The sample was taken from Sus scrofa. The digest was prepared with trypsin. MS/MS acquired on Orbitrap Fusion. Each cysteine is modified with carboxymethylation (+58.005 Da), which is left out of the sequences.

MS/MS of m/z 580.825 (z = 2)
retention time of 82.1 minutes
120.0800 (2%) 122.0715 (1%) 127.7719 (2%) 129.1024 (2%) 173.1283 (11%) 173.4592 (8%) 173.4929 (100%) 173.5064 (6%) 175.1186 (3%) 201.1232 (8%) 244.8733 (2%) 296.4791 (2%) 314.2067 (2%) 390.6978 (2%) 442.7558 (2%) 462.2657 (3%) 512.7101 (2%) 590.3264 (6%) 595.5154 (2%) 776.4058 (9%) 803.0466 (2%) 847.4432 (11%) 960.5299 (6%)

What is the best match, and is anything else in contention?
SLLAWQSLSR, 99%

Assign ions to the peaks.
mz,ion
173.1283,a(2)
175.1186,y(1)
201.1232,b(2)
314.2067,b(3)
462.2657,y(4)
590.3264,y(5)
776.4058,y(6)
847.4432,y(7)
960.5299,y(8)